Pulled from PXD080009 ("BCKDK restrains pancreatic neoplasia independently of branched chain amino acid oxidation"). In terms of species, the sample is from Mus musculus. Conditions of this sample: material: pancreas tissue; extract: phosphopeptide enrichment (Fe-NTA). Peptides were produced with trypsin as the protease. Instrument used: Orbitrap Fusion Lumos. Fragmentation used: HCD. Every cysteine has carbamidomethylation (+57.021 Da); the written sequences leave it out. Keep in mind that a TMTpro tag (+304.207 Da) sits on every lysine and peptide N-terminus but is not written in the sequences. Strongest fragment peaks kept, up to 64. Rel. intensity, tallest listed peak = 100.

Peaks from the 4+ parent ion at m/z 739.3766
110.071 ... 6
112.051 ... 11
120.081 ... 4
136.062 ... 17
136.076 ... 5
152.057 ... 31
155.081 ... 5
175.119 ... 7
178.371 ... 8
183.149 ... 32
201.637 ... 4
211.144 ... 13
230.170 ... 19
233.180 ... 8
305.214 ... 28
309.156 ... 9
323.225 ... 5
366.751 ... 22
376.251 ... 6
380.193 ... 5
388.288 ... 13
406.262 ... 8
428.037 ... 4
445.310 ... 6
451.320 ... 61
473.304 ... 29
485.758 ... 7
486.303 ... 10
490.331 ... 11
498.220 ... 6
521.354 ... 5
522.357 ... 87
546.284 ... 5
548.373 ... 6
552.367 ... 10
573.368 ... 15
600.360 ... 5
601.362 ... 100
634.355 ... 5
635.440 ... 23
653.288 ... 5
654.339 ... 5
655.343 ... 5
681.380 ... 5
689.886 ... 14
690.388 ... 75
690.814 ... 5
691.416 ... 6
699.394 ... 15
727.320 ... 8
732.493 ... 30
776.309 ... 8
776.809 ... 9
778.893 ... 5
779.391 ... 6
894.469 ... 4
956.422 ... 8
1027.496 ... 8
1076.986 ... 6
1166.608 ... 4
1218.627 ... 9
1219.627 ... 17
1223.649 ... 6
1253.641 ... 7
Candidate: PAQPPNAGESPHS[+79.9663]PGVEDAPIAK
P(correct): 0.75
Competing matches: PAQPPNAGES[+79.9663]PHSPGVEDAPIAK, 0.15
Localization is not certain.
Source protein: LIM domain and actin-binding protein 1 (Lima1, Q9ERG0) | Location: 476-498
Assigned peaks (first sequence): imm H (110.071), int(PG) (155.081), int(PI-CO) (183.149), int(PI) (211.144), whole tag (305.214), int(PPN) (309.156), y4++ (366.751), int(PPNA) (380.193), a2 (445.310), y1 (451.320), b2 (473.304), int(PGVED) (498.220), y2 (522.357), a3 (573.368), b3 (601.362), y3 (635.440), y4 (732.493), b13-H3PO4++ (778.893), b13-H3PO4++ 13C (779.391), b18-H3PO4++ (1027.496), b9 (1166.608), b10 (1253.641)